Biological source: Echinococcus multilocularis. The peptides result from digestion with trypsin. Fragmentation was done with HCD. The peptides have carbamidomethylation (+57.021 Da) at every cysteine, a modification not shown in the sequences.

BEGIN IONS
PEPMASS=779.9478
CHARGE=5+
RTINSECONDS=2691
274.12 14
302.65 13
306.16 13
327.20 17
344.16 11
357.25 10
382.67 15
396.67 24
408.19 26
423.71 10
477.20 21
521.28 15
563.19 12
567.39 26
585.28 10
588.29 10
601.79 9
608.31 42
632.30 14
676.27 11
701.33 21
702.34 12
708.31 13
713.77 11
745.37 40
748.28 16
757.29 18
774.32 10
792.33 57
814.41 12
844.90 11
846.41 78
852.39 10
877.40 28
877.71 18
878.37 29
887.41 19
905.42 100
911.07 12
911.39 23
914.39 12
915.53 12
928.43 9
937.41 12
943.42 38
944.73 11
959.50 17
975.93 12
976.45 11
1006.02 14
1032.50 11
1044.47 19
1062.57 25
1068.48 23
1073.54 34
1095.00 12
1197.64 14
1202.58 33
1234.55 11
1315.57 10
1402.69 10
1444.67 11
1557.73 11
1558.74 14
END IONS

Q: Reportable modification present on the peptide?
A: None.

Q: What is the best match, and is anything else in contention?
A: TKSEWCIYPTYDYTHCLCDSIENITHSLCTK (prob. 99%)

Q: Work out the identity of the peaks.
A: 274.12 = internal CI, 396.67 = b6++, 408.19 = y3, 423.71 = y7++, 477.20 = internal PTYD, 521.28 = y4, 563.19 = internal SEWC, 601.79 = y10++, 608.31 = y5, 632.30 = b5, 745.37 = y6, 774.32 = b6-H2O, 792.33 = b6, 846.41 = y7, 887.41 = b7-H2O, 905.42 = b7, 911.07 = y22+++, 943.42 = y23+++, 959.50 = y8, 975.93 = y16++, 1044.47 = y17++, 1068.48 = b8, 1073.54 = y9, 1095.00 = y18++, 1202.58 = y10, 1315.57 = y21++, 1402.69 = y12
Further peaks fit a co-eluting peptide: NVISETVFHITEEDGVPIIPK [z=3] - 327.20 = b3, 357.25 = y3, 567.39 = y5, 1197.64 = y11